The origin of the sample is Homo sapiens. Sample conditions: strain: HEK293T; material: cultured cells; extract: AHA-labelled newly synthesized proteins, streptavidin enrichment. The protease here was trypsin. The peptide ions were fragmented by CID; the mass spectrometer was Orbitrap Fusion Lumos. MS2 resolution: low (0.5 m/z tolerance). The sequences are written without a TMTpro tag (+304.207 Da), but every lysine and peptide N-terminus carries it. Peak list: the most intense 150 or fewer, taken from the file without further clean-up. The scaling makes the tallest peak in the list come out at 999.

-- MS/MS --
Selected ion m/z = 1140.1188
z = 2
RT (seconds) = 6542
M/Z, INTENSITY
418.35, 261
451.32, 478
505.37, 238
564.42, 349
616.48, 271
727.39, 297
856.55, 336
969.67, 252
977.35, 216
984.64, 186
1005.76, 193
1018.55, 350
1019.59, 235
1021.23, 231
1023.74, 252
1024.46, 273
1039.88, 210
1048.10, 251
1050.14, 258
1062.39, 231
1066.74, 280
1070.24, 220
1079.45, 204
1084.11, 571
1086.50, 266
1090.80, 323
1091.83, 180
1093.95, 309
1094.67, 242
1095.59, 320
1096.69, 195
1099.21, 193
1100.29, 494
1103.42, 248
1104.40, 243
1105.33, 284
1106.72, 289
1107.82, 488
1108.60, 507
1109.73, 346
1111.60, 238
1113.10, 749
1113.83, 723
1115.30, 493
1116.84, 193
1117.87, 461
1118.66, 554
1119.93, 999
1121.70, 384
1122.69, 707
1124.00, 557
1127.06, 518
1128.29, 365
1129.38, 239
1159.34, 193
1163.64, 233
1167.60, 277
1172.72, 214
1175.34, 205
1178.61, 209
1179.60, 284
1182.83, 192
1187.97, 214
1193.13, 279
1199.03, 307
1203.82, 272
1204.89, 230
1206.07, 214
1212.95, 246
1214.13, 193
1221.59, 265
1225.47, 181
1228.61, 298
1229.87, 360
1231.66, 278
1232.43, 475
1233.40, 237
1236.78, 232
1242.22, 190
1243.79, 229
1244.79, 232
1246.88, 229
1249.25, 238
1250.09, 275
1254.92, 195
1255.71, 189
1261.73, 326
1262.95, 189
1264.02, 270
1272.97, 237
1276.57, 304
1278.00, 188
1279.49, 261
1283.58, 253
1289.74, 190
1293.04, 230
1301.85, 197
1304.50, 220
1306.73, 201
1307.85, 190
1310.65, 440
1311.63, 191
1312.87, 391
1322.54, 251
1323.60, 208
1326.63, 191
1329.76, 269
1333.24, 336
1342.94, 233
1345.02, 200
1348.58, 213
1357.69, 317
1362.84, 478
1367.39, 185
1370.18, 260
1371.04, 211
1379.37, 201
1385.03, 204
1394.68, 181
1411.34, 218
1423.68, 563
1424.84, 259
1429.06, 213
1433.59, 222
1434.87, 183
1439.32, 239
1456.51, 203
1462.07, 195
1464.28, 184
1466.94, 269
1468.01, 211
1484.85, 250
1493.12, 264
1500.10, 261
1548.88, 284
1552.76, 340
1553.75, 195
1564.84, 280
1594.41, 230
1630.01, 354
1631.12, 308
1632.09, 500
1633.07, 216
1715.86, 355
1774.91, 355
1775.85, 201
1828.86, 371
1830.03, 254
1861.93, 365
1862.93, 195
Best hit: LSPESAEEYIEYLK
Confidence: 0.99
Chemical formula: C92[13C]14H165N17[15N]4O33; Bond coverage: 9 of 13; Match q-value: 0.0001; Protein match: Pre-mRNA-splicing factor SYF1 (XAB2, Q9HCS7); Taxon: Homo sapiens; Neutral mass: 2278.223 Da; Residues whose order the peaks leave open: P3-E4, S5-E7, E8-Y9
Ions assigned: 418.35: b(1) | 451.32: y(1) | 505.37: b(2) | 564.42: y(2) | 727.39: y(3) | 856.55: y(4) | 969.67: y(5) | 1018.55: b(7) | 1019.59: b(7) iso1 | 1261.73: y(7) | 1310.65: b(9) | 1311.63: b(9) iso1 | 1423.68: b(10) | 1424.84: b(10) iso1 | 1548.88: y(10) | 1552.76: b(11) | 1553.75: b(11) iso1 | 1715.86: b(12) | 1774.91: y(12) | 1775.85: y(12) iso1 | 1828.86: b(13) | 1830.03: b(13) iso1 | 1861.93: y(13) | 1862.93: y(13) iso1